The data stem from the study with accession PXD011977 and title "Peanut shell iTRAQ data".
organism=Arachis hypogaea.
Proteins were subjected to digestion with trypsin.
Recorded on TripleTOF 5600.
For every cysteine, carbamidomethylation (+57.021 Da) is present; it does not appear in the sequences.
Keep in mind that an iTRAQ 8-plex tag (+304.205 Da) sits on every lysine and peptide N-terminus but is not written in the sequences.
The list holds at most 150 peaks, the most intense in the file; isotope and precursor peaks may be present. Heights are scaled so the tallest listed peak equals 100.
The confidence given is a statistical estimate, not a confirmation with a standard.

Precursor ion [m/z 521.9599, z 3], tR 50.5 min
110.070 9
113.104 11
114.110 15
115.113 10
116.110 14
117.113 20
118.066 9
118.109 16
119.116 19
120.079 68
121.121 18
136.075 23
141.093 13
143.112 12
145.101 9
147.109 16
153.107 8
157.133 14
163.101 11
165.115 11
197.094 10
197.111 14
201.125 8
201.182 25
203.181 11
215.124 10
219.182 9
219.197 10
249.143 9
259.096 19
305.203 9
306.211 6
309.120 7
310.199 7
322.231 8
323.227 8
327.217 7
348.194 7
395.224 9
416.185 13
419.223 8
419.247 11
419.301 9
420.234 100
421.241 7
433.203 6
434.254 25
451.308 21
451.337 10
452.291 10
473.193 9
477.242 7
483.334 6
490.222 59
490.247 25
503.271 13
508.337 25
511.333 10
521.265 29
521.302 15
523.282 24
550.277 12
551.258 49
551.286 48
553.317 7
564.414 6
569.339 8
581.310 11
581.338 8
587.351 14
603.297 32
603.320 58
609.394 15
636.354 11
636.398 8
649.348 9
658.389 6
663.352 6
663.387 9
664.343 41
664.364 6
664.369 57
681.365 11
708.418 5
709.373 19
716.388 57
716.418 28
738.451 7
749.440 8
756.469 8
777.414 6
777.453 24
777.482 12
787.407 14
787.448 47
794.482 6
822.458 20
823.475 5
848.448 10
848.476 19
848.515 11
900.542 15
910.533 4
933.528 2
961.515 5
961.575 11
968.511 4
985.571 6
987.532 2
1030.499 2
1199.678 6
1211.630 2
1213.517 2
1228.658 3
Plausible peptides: {"DMLLALLGREE": 0.99}
Modifications: only the fixed ones | Share of listed intensity explained: 32% | Bond coverage: 8 of 10 | Residues the ladder does not order: R9-E11
Peak assignments:
  113.104 reporter ion
  114.110 reporter ion
  115.113 reporter ion
  116.110 reporter ion
  117.113 reporter ion
  118.109 reporter ion
  119.116 reporter ion
  121.121 reporter ion
  259.096 y2-H2O
  416.185 y3-NH3
  420.234 b1
  421.241 b1+i
  433.203 y3
  473.193 y4-NH3
  490.222 y4
  551.286 b2
  603.320 y5
  664.364 b3
  716.388 y6
  777.453 b4
  848.476 b5
  961.575 b6